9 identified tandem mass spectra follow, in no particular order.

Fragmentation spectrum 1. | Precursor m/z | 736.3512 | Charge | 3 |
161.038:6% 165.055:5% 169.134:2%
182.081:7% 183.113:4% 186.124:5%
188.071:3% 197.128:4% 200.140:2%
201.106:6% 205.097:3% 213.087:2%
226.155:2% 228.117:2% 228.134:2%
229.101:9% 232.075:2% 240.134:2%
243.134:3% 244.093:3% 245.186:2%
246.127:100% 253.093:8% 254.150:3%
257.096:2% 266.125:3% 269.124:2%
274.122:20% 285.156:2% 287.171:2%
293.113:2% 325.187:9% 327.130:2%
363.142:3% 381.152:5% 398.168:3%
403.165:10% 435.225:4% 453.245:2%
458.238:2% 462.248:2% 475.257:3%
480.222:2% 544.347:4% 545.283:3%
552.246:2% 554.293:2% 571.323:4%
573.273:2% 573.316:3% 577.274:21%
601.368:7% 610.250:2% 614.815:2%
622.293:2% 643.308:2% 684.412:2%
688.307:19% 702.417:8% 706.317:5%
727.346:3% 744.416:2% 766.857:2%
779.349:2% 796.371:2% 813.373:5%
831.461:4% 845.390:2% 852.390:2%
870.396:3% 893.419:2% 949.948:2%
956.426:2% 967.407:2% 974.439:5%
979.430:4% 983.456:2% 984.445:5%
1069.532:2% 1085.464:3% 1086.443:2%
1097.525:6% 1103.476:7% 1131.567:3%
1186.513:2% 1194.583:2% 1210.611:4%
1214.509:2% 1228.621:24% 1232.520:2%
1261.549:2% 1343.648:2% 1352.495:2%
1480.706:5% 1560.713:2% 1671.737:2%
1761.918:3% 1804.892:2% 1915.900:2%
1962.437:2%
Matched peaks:
| m/z | ion |
|---|---|
| 245.186 | y2+ +LL |
| 544.347 | y5+ +KGN |
| 601.368 | y6+ +G |
| 702.417 | y7+ +T |
| 831.461 | y8+ +E |
| 1131.567 | y11+ +GNE |
| 1228.621 | y12+ +P |
| 614.815 | y12++ |
| 1343.648 | y13+ +D |
| 1480.706 | y14+ +H |
| 1804.892 | y17+ +PVQ |
| 274.122 | b2+ +C[Carbamidomethyl]I |
| 403.165 | b3+ +E |
| 727.346 | b6+ +PVQ |
| 979.430 | b8+ +HD |
| 684.412 | y7-H2O+ |
| 1210.611 | y12-H2O+ |
| 796.371 | y15-NH3++ |
| 246.127 | a2+ |
| 169.134 | internal PV-CO |
| 186.124 | internal GK |
| 197.128 | internal PV |
| 200.140 | internal VQ-CO |
| 213.087 | internal DP |
| 228.134 | internal VQ |
| 243.134 | internal IE |
| 244.093 | internal NE |
| 253.093 | internal HD |
| 266.125 | internal QH |
| 269.124 | internal PGN |
| 285.156 | internal GNL |
| 287.171 | internal TGK |
| 325.187 | internal PVQ |
| 381.152 | internal QHD |
| 398.168 | internal PGNE |
| 462.248 | internal PVQH |
| 480.222 | internal VQHD |
| 577.274 | internal PVQHD |
Candidate peptides:
1. C[Carbamidomethyl]IEPVQHDPGNEETGKGNLL [firm]
Molecular formula: C92H147N27O34S
Precursor mass error: -0.3 ppm
Share of listed intensity explained: 59%
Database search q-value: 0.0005
Order taken from the database: C1-I2, P4-Q6, G10-E12, K16-N18

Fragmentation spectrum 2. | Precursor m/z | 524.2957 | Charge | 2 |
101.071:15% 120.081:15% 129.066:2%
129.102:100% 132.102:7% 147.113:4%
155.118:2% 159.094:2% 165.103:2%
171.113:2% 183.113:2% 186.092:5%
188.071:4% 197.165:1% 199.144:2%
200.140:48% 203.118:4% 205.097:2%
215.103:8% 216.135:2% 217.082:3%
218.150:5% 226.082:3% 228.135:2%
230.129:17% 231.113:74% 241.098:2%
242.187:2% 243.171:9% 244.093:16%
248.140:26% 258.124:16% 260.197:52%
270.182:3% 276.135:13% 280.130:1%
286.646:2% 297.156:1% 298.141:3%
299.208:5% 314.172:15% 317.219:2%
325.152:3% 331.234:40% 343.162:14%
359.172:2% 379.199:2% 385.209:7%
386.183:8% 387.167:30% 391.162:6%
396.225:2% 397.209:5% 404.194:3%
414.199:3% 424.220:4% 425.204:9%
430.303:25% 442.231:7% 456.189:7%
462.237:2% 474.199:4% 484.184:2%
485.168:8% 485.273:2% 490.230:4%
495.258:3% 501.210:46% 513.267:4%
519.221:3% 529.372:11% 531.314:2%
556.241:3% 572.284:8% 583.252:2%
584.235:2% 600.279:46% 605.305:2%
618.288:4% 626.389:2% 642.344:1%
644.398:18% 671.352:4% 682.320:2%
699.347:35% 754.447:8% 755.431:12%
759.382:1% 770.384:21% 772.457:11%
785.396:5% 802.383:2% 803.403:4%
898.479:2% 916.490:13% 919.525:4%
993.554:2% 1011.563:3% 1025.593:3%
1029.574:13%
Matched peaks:
| m/z | ion |
|---|---|
| 132.102 | y1+ +L |
| 260.197 | y2+ +K |
| 331.234 | y3+ +A |
| 430.303 | y4+ +V |
| 529.372 | y5+ +V |
| 644.398 | y6+ +D |
| 772.457 | y7+ +Q |
| 919.525 | y8+ +F |
| 276.135 | b2+ +QF |
| 404.194 | b3+ +Q |
| 519.221 | b4+ +D |
| 618.288 | b5+ +V |
| 916.490 | b8+ +VAK |
| 242.187 | y2-H2O+ |
| 243.171 | y2-NH3+ |
| 626.389 | y6-H2O+ |
| 754.447 | y7-H2O+ |
| 755.431 | y7-NH3+ |
| 258.124 | b2-H2O+ |
| 386.183 | b3-H2O+ |
| 387.167 | b3-NH3+ |
| 501.210 | b4-H2O+ |
| 600.279 | b5-H2O+ |
| 699.347 | b6-H2O+ |
| 770.384 | b7-H2O+ |
| 898.479 | b8-H2O+ |
| 101.071 | a1+ |
| 248.140 | a2+ |
| 171.113 | internal VA |
| 199.144 | internal VV |
| 200.140 | internal AK |
| 215.103 | internal DV |
| 244.093 | internal QD |
| 270.182 | internal VVA |
| 299.208 | internal VAK |
| 314.172 | internal DVV |
| 343.162 | internal QDV |
| 385.209 | internal DVVA |
| 391.162 | internal FQD |
| 442.231 | internal QDVV |
| 490.230 | internal FQDV |
| 120.081 | imm. F |
Candidate peptides:
1. QFQDVVAKL [firm]
Molecular formula: C48H78N12O14
Precursor mass error: +0.8 ppm
Share of listed intensity explained: 63%
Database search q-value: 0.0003
Order taken from the database: none

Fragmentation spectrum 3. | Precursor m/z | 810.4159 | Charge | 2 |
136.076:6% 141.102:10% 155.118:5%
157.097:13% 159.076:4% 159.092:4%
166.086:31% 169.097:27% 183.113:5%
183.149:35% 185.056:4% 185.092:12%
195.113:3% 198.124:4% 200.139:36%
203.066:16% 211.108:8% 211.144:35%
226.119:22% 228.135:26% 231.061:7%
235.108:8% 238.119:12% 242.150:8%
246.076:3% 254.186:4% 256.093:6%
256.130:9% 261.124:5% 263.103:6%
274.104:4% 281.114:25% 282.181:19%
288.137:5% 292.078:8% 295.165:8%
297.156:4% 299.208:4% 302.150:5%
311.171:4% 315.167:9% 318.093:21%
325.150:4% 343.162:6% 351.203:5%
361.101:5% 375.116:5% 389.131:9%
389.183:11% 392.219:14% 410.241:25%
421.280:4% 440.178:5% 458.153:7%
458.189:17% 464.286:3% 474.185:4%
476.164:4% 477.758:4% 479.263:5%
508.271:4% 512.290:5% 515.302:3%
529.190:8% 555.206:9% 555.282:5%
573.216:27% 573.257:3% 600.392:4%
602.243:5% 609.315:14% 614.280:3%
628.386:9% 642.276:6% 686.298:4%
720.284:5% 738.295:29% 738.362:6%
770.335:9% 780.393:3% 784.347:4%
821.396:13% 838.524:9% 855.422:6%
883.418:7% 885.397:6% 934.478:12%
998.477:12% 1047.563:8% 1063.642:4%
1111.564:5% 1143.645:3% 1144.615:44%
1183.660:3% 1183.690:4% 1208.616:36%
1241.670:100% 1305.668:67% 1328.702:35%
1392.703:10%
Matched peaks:
| m/z | ion |
|---|---|
| 166.086 | y1+ +F |
| 508.271 | y3+ +RW |
| 609.315 | y4+ +T |
| 738.362 | y5+ +E |
| 885.397 | y6+ +M[Oxidation] |
| 998.477 | y7+ +L |
| 1111.564 | y8+ +L |
| 1208.616 | y9+ +P |
| 1305.668 | y10+ +P |
| 1392.703 | y11+ +S |
| 228.135 | b2+ +NI |
| 315.167 | b3+ +S |
| 821.396 | y6-CH4SO+ |
| 934.478 | y7-CH4SO+ |
| 1047.563 | y8-CH4SO+ |
| 1144.615 | y9-CH4SO+ |
| 1241.670 | y10-CH4SO+ |
| 1328.702 | y11-CH4SO+ |
| 211.108 | b2-NH3+ |
| 297.156 | b3-H2O+ |
| 200.139 | a2+ |
| 421.280 | internal PPLL |
| 159.092 | imm. W |
Candidate peptides:
1. NISPPLLM[Oxidation]ETRWF [firm]
Molecular formula: C75H114N18O20S
Precursor mass error: -0.3 ppm
Share of listed intensity explained: 42%
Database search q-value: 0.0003
Order taken from the database: N1-I2, R11-W12

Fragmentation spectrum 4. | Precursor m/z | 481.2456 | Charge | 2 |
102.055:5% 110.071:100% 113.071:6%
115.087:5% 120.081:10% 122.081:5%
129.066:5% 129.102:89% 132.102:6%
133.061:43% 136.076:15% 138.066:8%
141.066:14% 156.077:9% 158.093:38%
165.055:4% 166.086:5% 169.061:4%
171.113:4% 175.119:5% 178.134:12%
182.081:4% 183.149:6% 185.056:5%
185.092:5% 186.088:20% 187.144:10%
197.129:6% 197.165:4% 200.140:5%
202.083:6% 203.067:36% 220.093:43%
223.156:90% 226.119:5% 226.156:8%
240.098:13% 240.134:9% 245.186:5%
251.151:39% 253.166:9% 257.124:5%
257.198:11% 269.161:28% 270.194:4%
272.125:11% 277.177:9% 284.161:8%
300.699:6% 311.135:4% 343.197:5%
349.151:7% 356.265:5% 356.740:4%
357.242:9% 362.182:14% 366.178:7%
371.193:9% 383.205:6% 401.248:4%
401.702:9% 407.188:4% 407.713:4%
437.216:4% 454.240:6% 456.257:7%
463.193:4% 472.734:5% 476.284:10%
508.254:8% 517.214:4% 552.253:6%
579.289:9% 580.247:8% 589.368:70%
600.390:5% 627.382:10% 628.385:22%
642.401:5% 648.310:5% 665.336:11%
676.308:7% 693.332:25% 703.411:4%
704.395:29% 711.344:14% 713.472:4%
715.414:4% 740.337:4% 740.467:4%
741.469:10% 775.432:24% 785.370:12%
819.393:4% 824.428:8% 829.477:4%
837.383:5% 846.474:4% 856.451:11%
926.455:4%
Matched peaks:
| m/z | ion |
|---|---|
| 132.102 | y1+ +L |
| 269.161 | y2+ +H |
| 383.205 | y3+ +N |
| 454.240 | y4+ +A |
| 711.344 | y6+ +EQ |
| 824.428 | y7+ +I |
| 251.151 | b2+ +HI |
| 508.254 | b4+ +EQ |
| 579.289 | b5+ +A |
| 693.332 | b6+ +N |
| 366.178 | y3-NH3+ |
| 437.216 | y4-NH3+ |
| 362.182 | b3-H2O+ |
| 676.308 | b6-NH3+ |
| 407.188 | b7-NH3++ |
| 223.156 | a2+ |
| 665.336 | a6+ |
| 472.734 | p-NH3++ |
| 371.193 | internal IEQ |
| 102.055 | imm. E |
| 110.071 | imm. H |
Candidate peptides:
1. HIEQANHL [firm]
Molecular formula: C41H64N14O13
Precursor mass error: -1.1 ppm
Share of listed intensity explained: 32%
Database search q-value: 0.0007
Order taken from the database: E3-Q4

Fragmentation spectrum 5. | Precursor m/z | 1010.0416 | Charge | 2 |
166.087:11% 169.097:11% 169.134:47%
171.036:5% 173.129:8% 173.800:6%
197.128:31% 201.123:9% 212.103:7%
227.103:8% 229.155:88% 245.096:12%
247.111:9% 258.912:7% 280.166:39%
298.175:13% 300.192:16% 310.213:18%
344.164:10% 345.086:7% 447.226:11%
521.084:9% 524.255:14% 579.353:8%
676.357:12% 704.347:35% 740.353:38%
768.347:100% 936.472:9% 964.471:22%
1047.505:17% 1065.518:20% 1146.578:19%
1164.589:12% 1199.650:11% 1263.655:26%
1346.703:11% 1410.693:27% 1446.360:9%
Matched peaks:
| m/z | ion |
|---|---|
| 229.155 | y2+ +PL |
| 300.192 | y3+ +A |
| 768.347 | b7+ |
| 964.471 | b9+ +PV |
| 1065.518 | b10+ +T |
| 1164.589 | b11+ +V |
| 1263.655 | b12+ +V |
| 1410.693 | b13+ +M[Oxidation] |
| 704.347 | b7-CH4SO+ |
| 1047.505 | b10-H2O+ |
| 524.255 | b10-H2O++ |
| 1146.578 | b11-H2O+ |
| 1199.650 | b12-CH4SO+ |
| 740.353 | a7+ |
| 936.472 | a9+ |
| 169.097 | internal AP |
| 169.134 | internal PV-CO |
| 173.129 | internal VT-CO |
| 197.128 | internal PV |
| 201.123 | internal VT |
| 245.096 | internal M[Oxidation]P |
| 247.111 | internal VM[Oxidation] |
| 280.166 | internal PVT-H2O |
| 298.175 | internal PVT |
| 310.213 | internal IPV |
| 344.164 | internal VM[Oxidation]P |
| 447.226 | internal TVVM[Oxidation] |
Candidate peptides:
1. HGQQM[Oxidation]GIPVTVVM[Oxidation]PVIAPL [good]
Molecular formula: C90H151N23O25S2
Precursor mass error: -0.3 ppm
Share of listed intensity explained: 87%
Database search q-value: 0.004
Order taken from the database: H1-I7, P8-V9, P14-I16, P18-L19

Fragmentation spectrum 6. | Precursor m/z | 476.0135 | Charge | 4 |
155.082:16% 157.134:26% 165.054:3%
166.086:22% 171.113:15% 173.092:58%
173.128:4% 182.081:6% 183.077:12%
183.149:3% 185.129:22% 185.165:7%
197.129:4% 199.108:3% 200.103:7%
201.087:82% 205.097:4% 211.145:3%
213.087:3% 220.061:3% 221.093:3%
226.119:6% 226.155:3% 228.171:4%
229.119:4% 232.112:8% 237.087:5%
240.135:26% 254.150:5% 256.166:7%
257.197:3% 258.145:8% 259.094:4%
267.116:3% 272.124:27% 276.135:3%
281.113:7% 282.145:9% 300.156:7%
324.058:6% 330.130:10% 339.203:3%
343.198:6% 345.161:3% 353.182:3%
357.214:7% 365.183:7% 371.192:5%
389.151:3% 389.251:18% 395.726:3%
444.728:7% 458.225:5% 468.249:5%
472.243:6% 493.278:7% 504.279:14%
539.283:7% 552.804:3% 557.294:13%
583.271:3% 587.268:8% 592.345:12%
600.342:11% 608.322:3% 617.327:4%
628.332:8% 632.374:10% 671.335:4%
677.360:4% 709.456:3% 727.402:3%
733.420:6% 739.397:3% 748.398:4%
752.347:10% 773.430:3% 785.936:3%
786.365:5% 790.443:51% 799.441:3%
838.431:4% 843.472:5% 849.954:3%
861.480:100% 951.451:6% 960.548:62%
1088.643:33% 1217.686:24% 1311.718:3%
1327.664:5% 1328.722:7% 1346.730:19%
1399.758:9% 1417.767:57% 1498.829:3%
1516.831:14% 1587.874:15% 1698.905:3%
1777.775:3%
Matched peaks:
| m/z | ion |
|---|---|
| 389.251 | y3+ +RTL |
| 504.279 | y4+ +D |
| 632.374 | y5+ +K |
| 733.420 | y6+ +T |
| 790.443 | y7+ +G |
| 395.726 | y7++ |
| 861.480 | y8+ +A |
| 960.548 | y9+ +V |
| 1088.643 | y10+ +K |
| 1217.686 | y11+ +E |
| 1346.730 | y12+ +E |
| 1417.767 | y13+ +A |
| 1516.831 | y14+ +V |
| 1587.874 | y15+ +A |
| 185.129 | b2+ +IA |
| 843.472 | y8-H2O+ |
| 600.342 | y11-H2O++ |
| 1328.722 | y12-H2O+ |
| 1399.758 | y13-H2O+ |
| 1498.829 | y14-H2O+ |
| 1698.905 | y16-H2O+ |
| 849.954 | y16-H2O++ |
| 157.134 | a2+ |
| 171.113 | internal AV |
| 173.092 | internal AE-CO |
| 183.077 | internal AE-H2O |
| 201.087 | internal AE |
| 228.171 | internal KV |
| 240.135 | internal EK-H2O |
| 258.145 | internal EK |
| 259.094 | internal EE |
| 272.124 | internal AEA |
| 282.145 | internal EAV-H2O |
| 300.156 | internal EAV |
| 330.130 | internal AEE |
| 339.203 | internal EKV-H2O |
| 357.214 | internal EKV |
| 371.192 | internal AEAV |
| 458.225 | internal AEEK |
Candidate peptides:
1. IAEAVAEEKVAGTKDRTL [firm]
Molecular formula: C81H141N23O29
Precursor mass error: -0.9 ppm
Share of listed intensity explained: 71%
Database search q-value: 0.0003
Order taken from the database: I1-A2, R16-L18

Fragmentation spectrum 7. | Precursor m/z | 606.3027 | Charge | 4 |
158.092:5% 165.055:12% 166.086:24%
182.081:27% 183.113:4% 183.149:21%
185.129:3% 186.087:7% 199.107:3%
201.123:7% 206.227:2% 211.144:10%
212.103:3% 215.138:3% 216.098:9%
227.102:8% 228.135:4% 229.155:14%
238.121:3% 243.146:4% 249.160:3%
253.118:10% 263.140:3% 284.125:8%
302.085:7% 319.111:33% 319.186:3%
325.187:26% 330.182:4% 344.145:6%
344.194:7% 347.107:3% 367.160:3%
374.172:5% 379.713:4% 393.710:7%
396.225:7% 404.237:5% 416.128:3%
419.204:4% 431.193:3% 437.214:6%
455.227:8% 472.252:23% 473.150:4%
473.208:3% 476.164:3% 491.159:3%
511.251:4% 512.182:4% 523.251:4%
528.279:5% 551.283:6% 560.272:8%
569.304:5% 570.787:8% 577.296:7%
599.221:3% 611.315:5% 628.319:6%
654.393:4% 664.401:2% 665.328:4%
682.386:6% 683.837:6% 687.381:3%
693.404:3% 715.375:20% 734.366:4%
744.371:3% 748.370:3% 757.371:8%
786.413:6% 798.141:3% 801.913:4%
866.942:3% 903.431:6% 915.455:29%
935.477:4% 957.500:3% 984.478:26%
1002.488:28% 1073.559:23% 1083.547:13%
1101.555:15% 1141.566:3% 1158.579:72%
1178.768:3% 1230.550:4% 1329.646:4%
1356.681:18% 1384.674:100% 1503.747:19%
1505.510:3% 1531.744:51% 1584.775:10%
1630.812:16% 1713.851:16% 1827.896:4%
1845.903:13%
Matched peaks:
| m/z | ion |
|---|---|
| 182.081 | y1+ +Y |
| 253.118 | y2+ +A |
| 367.160 | y3+ +N |
| 577.296 | y5+ +PI |
| 715.375 | b6+ |
| 786.413 | b7+ +A |
| 393.710 | b7++ |
| 915.455 | b8+ +E |
| 1002.488 | b9+ +S |
| 1101.555 | b10+ +V |
| 551.283 | b10++ |
| 1158.579 | b11+ +G |
| 628.319 | b12++ +P |
| 1384.674 | b13+ +E |
| 1531.744 | b14+ +F |
| 511.251 | b14+++ |
| 1630.812 | b15+ +V |
| 1845.903 | b17+ +TN |
| 560.272 | y5-NH3+ |
| 984.478 | b9-H2O+ |
| 1083.547 | b10-H2O+ |
| 570.787 | b11-H2O++ |
| 683.837 | b13-H2O++ |
| 757.371 | b14-H2O++ |
| 1713.851 | b16-H2O+ |
| 1827.896 | b17-H2O+ |
| 687.381 | a6+ |
| 1073.559 | a10+ |
| 1356.681 | a13+ |
| 1503.747 | a14+ |
| 158.092 | internal NA-CO |
| 183.113 | internal VT-H2O |
| 183.149 | internal PI-CO |
| 186.087 | internal NA |
| 199.107 | internal PE-CO |
| 201.123 | internal VT |
| 211.144 | internal PI |
| 212.103 | internal NP |
| 216.098 | internal TN |
| 227.102 | internal PE |
| 228.135 | internal IN |
| 284.125 | internal GPE |
| 325.187 | internal NPI |
| 374.172 | internal PEF |
| 396.225 | internal PINA |
| 431.193 | internal GPEF |
Candidate peptides:
1. VHRNAHAESVGPEFVTNPINAY [firm]
Molecular formula: C107H160N32O33
Precursor mass error: -0.4 ppm
Share of listed intensity explained: 70%
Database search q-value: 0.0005
Order taken from the database: V1-H6, T16-N17, P18-I19

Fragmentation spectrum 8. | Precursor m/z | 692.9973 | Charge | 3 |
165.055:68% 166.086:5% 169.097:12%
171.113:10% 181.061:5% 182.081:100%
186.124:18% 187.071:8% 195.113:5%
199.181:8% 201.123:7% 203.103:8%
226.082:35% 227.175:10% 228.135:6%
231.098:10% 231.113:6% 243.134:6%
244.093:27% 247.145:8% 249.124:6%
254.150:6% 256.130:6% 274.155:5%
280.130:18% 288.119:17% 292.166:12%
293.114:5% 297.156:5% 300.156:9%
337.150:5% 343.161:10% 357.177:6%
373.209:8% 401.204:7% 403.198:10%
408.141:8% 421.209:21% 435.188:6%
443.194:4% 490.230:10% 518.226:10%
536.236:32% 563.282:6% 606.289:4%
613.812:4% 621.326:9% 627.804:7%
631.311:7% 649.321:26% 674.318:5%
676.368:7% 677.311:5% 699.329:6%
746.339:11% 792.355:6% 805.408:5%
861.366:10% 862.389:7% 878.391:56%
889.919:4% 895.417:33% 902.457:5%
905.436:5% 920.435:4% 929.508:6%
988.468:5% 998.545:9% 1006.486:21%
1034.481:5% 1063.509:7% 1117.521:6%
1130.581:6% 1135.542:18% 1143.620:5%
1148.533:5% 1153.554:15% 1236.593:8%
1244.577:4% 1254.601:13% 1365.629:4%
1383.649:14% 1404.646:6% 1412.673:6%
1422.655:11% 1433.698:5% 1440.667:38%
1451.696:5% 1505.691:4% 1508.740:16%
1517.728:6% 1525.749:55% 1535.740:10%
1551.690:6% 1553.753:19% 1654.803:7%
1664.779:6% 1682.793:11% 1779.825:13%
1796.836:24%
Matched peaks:
| m/z | ion |
|---|---|
| 182.081 | y1+ +Y |
| 292.166 | b2+ +KY |
| 421.209 | b3+ +E |
| 536.236 | b4+ +D |
| 649.321 | b5+ +L |
| 878.391 | b7+ +ND |
| 1006.486 | b8+ +K |
| 1153.554 | b9+ +F |
| 1254.601 | b10+ +T |
| 627.804 | b10++ |
| 1383.649 | b11+ +E |
| 1440.667 | b12+ +G |
| 1553.753 | b13+ +I |
| 1682.793 | b14+ +E |
| 1796.836 | b15+ +N |
| 677.311 | y6-NH3+ |
| 274.155 | b2-H2O+ |
| 403.198 | b3-H2O+ |
| 518.226 | b4-H2O+ |
| 631.311 | b5-H2O+ |
| 746.339 | b6-NH3+ |
| 861.366 | b7-NH3+ |
| 988.468 | b8-H2O+ |
| 1135.542 | b9-H2O+ |
| 1236.593 | b10-H2O+ |
| 1365.629 | b11-H2O+ |
| 1422.655 | b12-H2O+ |
| 1535.740 | b13-H2O+ |
| 1664.779 | b14-H2O+ |
| 1779.825 | b15-NH3+ |
| 889.919 | b15-H2O++ |
| 621.326 | a5+ |
| 1412.673 | a12+ |
| 1525.749 | a13+ |
| 1654.803 | a14+ |
| 171.113 | internal GI |
| 187.071 | internal EG |
| 203.103 | internal TE-CO |
| 226.082 | internal EN-H2O |
| 228.135 | internal LN |
| 231.098 | internal TE |
| 231.113 | internal FT-H2O |
| 243.134 | internal IE |
| 244.093 | internal EN |
| 249.124 | internal FT |
| 288.119 | internal TEG |
| 293.114 | internal YE |
| 300.156 | internal EGI |
| 343.161 | internal DLN |
| 357.177 | internal IEN |
| 401.204 | internal TEGI |
| 408.141 | internal YED |
| 435.188 | internal FTEG |
Candidate peptides:
1. KYEDLNDKFTEGIENVY [firm]
Molecular formula: C93H137N21O33
Precursor mass error: +0.6 ppm
Share of listed intensity explained: 67%
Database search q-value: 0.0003
Order taken from the database: K1-Y2, N6-D7

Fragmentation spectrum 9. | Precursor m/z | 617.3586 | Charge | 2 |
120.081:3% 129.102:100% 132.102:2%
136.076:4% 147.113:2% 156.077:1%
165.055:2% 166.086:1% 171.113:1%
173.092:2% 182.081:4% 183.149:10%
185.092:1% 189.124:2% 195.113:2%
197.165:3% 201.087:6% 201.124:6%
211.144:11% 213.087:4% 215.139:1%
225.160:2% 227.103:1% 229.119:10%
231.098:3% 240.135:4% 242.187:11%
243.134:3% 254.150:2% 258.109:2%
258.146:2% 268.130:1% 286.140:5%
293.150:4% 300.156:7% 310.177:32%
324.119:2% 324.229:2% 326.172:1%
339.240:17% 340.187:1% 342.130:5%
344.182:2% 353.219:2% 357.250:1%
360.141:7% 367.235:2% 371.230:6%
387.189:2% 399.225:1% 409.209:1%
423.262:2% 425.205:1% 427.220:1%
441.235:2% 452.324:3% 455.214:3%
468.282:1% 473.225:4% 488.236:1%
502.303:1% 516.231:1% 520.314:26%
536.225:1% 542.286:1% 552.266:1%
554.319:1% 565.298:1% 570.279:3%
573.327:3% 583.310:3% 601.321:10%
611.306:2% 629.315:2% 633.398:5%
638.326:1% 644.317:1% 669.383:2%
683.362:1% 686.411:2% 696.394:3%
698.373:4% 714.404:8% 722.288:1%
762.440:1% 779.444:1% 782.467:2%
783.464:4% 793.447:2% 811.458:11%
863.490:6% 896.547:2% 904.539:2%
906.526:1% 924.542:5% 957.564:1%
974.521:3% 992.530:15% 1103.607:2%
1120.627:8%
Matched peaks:
| m/z | ion |
|---|---|
| 182.081 | y1+ +Y |
| 310.177 | y2+ +K |
| 423.262 | y3+ +I |
| 520.314 | y4+ +P |
| 633.398 | y5+ +L |
| 762.440 | y6+ +E |
| 863.490 | y7+ +T |
| 992.530 | y8+ +E |
| 1120.627 | y9+ +K |
| 242.187 | b2+ +IK |
| 371.230 | b3+ +E |
| 601.321 | b5+ +TE |
| 714.404 | b6+ +L |
| 811.458 | b7+ +P |
| 924.542 | b8+ +I |
| 293.150 | y2-NH3+ |
| 502.303 | y4-H2O+ |
| 974.521 | y8-H2O+ |
| 1103.607 | y9-NH3+ |
| 225.160 | b2-NH3+ |
| 353.219 | b3-H2O+ |
| 583.310 | b5-H2O+ |
| 696.394 | b6-H2O+ |
| 793.447 | b7-H2O+ |
| 906.526 | b8-H2O+ |
| 573.327 | a5+ |
| 686.411 | a6+ |
| 783.464 | a7+ |
| 896.547 | a8+ |
| 324.229 | internal LPI |
| 326.172 | internal TEL-H2O |
| 339.240 | internal PIK |
| 340.187 | internal ELP |
| 342.130 | internal ETE-H2O |
| 344.182 | internal TEL |
| 360.141 | internal ETE |
| 441.235 | internal TELP |
| 452.324 | internal LPIK |
| 473.225 | internal ETEL |
| 488.236 | internal KETE |
| 136.076 | imm. Y |
Candidate peptides:
1. IKETELPIKY [firm]
Molecular formula: C58H96N12O17
Precursor mass error: +0.8 ppm
Share of listed intensity explained: 49%
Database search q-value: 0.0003
Order taken from the database: none

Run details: The specimen is from Caenorhabditis elegans. Digestion protease: chymotrypsin.